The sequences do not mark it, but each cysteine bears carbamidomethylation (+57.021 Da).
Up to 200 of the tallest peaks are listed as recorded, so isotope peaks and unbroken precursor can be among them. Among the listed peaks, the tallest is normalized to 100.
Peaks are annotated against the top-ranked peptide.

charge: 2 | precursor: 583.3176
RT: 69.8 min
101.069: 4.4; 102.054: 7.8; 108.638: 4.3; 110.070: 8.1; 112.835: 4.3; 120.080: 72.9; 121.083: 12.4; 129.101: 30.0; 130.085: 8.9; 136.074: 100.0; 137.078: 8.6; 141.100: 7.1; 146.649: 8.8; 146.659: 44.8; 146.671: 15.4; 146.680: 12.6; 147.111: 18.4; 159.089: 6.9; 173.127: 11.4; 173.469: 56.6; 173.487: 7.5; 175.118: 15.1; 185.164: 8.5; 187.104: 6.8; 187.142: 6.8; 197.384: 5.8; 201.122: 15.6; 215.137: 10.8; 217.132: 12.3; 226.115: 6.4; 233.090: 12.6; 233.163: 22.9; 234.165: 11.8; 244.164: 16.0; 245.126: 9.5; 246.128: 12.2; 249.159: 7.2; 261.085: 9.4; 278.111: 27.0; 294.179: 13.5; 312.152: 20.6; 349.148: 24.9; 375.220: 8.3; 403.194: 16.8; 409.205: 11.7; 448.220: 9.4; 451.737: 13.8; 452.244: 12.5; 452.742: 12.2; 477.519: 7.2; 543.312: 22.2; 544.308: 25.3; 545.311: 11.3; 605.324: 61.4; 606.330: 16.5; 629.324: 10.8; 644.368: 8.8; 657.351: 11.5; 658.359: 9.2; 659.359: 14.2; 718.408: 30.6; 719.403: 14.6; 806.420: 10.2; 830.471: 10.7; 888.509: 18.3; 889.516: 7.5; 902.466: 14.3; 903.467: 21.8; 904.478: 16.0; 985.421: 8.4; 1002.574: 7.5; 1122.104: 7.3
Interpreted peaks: 147.111 is y1 +K, 294.179 is y2 +F, 409.205 is y3 +D, 605.324 is y5 +PV, 718.408 is y6 +I, 888.509 is y8 +AV, 278.111 is b2 +YN, 349.148 is b3 +A, 448.220 is b4 +V, 129.101 is y1-H2O, 130.085 is y1-NH3, 261.085 is b2-NH3, 312.152 is PVD internal, 120.080 is Imm-F, 136.074 is Imm-Y, 121.083 is Imm-F 13C, 137.078 is Imm-Y 13C, 606.330 is y5 13C, 889.516 is y8 13C
Assignment: YNAVIPVDFK (near certain)
Calculated monoisotopic mass: 1164.6179 Da | Cleavages seen: 7 of 9 | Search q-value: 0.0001 | Measured neutral mass: 1164.621 Da | Order taken from the database: Y1-N2, P6-V7

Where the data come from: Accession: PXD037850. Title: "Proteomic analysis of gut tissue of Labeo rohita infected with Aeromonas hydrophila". Sample species: Labeo rohita. Sample conditions: material: intestine tissue; treatment: vehicle (PBS injection); time: 48 hours post infection. Proteolysis was carried out with trypsin. Setup: Orbitrap Fusion, HCD.